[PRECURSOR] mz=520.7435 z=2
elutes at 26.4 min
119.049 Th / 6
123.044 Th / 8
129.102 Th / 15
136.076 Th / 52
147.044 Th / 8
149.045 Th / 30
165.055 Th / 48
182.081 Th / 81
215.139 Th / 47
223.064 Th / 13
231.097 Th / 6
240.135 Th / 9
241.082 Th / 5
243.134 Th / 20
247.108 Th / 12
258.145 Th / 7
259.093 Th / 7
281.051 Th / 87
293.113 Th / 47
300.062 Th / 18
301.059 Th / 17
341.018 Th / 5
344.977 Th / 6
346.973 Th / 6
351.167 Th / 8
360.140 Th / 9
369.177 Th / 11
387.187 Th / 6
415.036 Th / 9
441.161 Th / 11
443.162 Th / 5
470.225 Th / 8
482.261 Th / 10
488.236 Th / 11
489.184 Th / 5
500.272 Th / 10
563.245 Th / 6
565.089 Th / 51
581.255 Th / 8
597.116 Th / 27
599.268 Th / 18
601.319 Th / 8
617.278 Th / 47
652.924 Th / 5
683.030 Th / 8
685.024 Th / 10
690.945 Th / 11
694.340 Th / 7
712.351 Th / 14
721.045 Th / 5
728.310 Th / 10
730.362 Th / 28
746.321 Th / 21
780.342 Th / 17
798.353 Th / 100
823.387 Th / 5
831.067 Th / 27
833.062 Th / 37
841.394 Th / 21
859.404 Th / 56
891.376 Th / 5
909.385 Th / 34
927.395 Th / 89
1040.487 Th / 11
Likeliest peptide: IEKETEEY (confidence 0.99)
Modified residues: none; Molecular formula: C45H69N9O19; Monoisotopic mass: 1039.4710 Da; Share of listed intensity explained: 53%; Bonds covered: 6 of 7; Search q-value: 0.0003; Protein's organism: Homo sapiens
Annotation:
  182.081 y1
  798.353 y6
  927.395 y7
  243.134 b2
  500.272 b4
  601.319 b5
  730.362 b6
  859.404 b7
  293.113 y2-H2O
  780.342 y6-H2O
  909.385 y7-H2O
  482.261 b4-H2O
  712.351 b6-H2O
  841.394 b7-H2O
  215.139 a2
  231.097 internal-ET
  240.135 internal-EK-H2O
  241.082 internal-EE-H2O
  258.145 internal-EK
  259.093 internal-EE
  360.140 internal-ETE
  369.177 internal-EKE-H2O
  387.187 internal-EKE
  488.236 internal-EKET
  489.184 internal-ETEE
  136.076 immonium Y

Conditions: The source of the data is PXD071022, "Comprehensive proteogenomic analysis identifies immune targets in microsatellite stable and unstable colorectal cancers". The sample was sourced from Homo sapiens. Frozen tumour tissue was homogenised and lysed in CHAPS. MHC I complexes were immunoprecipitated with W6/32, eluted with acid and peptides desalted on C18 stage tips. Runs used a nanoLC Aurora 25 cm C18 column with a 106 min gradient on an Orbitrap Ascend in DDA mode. Recorded for this sample: material: primary tumor tissue (large intestine); clinical group: colorectal adenocarcinoma; extract: HLA class I peptides (W6/32 immunoprecipitation). The experiment did not involve protease digestion of the sample. The instrument was Orbitrap Ascend.